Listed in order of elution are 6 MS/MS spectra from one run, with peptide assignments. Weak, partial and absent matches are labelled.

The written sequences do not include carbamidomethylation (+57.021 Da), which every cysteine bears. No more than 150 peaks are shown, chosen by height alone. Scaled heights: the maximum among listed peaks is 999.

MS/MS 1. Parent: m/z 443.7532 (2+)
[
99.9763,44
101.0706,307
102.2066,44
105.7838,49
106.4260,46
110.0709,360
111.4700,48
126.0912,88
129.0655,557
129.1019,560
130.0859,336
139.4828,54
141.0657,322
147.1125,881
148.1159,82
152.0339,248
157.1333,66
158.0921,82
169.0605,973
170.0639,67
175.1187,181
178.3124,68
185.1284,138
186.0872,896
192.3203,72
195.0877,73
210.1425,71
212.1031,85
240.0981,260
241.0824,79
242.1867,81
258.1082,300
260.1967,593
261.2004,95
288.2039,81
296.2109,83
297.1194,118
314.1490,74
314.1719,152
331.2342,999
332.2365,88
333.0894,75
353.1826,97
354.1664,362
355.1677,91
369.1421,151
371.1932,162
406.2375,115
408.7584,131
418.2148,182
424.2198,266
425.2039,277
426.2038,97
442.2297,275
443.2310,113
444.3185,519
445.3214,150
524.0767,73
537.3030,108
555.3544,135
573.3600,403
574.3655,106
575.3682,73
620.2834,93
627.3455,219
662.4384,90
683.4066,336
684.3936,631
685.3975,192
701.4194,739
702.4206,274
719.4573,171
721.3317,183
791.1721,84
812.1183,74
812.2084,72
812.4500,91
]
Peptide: GQQEIALK (prob. 99%)
Elemental formula: C38H67N11O13; Matched intensity: 64%; Neutral mass: 885.492 Da; Residues whose order the peaks leave open: G1-Q2, E4-I5
Peak annotations: 147.1125 = y1; 260.1967 = y2; 331.2342 = y3; 573.3600 = y5; 701.4194 = y6; 186.0872 = b2; 314.1490 = b3; 129.1019 = y1-H2O; 130.0859 = y1-NH3; 242.1867 = y2-H2O; 555.3544 = y5-H2O; 683.4066 = y6-H2O; 684.3936 = y6-NH3; 812.4500 = y7-NH3; 406.2375 = y7-H2O²⁺; 169.0605 = b2-NH3; 297.1194 = b3-NH3; 158.0921 = a2; 157.1333 = int. IA-CO; 185.1284 = int. IA; 240.0981 = int. QE-H2O; 258.1082 = int. QE; 314.1719 = int. EIA; 353.1826 = int. QEI-H2O; 371.1932 = int. QEI; 442.2297 = int. QEIA; 101.0706 = immonium Q; 148.1159 = y1 isotope; 170.0639 = b2-NH3 isotope; 261.2004 = y2 isotope; 332.2365 = y3 isotope; 443.2310 = int. QEIA isotope; 574.3655 = y5 isotope; 575.3682 = y5 2nd isotope; 685.3975 = y6-NH3 isotope; 702.4206 = y6 isotope

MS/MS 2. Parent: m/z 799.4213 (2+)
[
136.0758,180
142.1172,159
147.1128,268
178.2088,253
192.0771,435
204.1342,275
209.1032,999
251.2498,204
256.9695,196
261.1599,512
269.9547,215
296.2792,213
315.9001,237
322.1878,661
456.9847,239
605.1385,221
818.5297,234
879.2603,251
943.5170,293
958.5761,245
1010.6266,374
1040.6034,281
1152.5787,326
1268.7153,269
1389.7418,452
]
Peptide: AHLEGFGGVQGVIEGK (prob. 90%)
Elemental formula: C71H112N20O22; Matched intensity: 41%; Neutral mass: 1596.828 Da; Residues whose order the peaks leave open: A1-H2, E4-F6, G7-V12, I13-E14
Peak annotations: 147.1128 = y1; 204.1342 = y2; 943.5170 = y10; 1389.7418 = y14; 209.1032 = b2; 322.1878 = b3; 1152.5787 = b12

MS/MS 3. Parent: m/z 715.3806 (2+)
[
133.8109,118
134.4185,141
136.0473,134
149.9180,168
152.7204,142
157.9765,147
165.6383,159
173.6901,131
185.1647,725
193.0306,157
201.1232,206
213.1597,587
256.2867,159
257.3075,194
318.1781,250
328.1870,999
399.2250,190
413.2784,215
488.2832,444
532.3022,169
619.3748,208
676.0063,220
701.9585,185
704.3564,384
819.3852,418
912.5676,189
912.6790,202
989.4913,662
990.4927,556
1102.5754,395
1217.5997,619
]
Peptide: LVDLGIDTDGLNGK (prob. 99%)
Elemental formula: C61H104N16O23; Matched intensity: 66%; Neutral mass: 1428.747 Da; Residues whose order the peaks leave open: L1-V2, G5-I6, T8-D9, G10-L11, N12-K14
Peak annotations: 318.1781 = y3; 488.2832 = y5; 704.3564 = y7; 819.3852 = y8; 989.4913 = y10; 1102.5754 = y11; 1217.5997 = y12; 213.1597 = b2; 328.1870 = b3; 185.1647 = a2; 399.2250 = int. DLGI; 990.4927 = y10 isotope

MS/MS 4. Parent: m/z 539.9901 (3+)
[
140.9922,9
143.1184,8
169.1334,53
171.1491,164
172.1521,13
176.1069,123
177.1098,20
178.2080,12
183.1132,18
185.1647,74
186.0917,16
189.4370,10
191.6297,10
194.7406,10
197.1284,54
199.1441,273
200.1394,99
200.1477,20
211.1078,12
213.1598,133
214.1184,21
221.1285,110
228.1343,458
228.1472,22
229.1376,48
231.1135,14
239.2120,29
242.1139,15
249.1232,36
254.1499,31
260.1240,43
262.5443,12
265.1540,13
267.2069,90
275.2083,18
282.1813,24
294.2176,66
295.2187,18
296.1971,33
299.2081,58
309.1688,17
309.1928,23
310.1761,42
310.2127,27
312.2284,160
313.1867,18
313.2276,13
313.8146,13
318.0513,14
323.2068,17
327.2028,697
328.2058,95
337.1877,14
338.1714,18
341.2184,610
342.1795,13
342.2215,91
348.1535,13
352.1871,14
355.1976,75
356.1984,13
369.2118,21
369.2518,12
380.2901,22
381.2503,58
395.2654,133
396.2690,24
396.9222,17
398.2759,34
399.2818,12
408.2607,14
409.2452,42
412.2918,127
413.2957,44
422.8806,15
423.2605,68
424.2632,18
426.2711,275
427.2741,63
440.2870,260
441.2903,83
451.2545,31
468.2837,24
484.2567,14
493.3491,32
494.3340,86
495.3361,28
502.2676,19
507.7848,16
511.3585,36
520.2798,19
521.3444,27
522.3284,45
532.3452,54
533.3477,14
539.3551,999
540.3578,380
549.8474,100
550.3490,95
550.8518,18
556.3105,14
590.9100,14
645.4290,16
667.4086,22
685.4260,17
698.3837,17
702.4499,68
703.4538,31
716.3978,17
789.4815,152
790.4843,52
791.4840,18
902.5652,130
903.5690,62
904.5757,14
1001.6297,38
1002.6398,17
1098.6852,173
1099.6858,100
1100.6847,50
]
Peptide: FTGTLPVLSGISGLKK (prob. 99%)
Elemental formula: C75H128N18O21; Matched intensity: 17%; Neutral mass: 1616.948 Da; Residues whose order the peaks leave open: F1-T2, G3-L5, S12-L14
Peak annotations: 275.2083 = y2; 532.3452 = y5; 645.4290 = y6; 702.4499 = y7; 789.4815 = y8; 902.5652 = y9; 1001.6297 = y10; 1098.6852 = y11; 549.8474 = y11²⁺; 685.4260 = y14²⁺; 249.1232 = b2; 520.2798 = b5; 716.3978 = b7; 231.1135 = b2-H2O; 502.2676 = b5-H2O; 698.3837 = b7-H2O; 221.1285 = a2; 533.3477 = y5 isotope; 550.3490 = y11²⁺ isotope; 550.8518 = y11²⁺ 2nd isotope; 703.4538 = y7 isotope; 790.4843 = y8 isotope; 791.4840 = y8 2nd isotope; 903.5690 = y9 isotope; 904.5757 = y9 2nd isotope; 1002.6398 = y10 isotope; 1099.6858 = y11 isotope; 1100.6847 = y11 2nd isotope

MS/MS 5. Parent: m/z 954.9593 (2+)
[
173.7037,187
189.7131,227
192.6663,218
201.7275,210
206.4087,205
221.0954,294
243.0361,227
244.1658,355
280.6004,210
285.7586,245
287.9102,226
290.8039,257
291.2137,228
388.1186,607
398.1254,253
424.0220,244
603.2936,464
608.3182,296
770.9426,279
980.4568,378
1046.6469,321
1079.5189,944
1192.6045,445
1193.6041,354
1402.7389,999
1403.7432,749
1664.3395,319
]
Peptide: EEM(+15.99)TPLIVDYVMNNPK (prob. 90%)
Elemental formula: C83H133N19O28S2; Matched intensity: 54%; Neutral mass: 1907.904 Da; Residues whose order the peaks leave open: E1-T4, P5-L6, D9-V11, M12-N14, P15-K16
Peak annotations: 244.1658 = y2; 603.2936 = y5; 980.4568 = y8; 1079.5189 = y9; 1192.6045 = y10; 1402.7389 = y12; 388.1186 = b3-H2O; 1193.6041 = y10 isotope; 1403.7432 = y12 isotope

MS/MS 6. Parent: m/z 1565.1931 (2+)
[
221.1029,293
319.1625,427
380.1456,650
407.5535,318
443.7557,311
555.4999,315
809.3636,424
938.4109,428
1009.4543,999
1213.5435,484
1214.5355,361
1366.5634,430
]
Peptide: YTDIAGTNFYPNWGQSTGFAEFDLDGDK (prob. 60%)
Neutral mass: 3128.372 Da
Peak annotations: 319.1625 = y3; 809.3636 = y7; 938.4109 = y8; 1009.4543 = y9; 1213.5435 = y11; 380.1456 = b3

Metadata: Derived from Flavobacterium johnsoniae UW101. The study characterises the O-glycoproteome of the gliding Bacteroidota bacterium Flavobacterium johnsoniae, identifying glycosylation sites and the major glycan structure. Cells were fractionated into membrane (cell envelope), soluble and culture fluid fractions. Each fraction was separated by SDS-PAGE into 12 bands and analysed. The sample: strain: UW101; extract: SDS-PAGE gel bands, trypsin digest. Protease: trypsin. Instrument of acquisition: Orbitrap Fusion Lumos.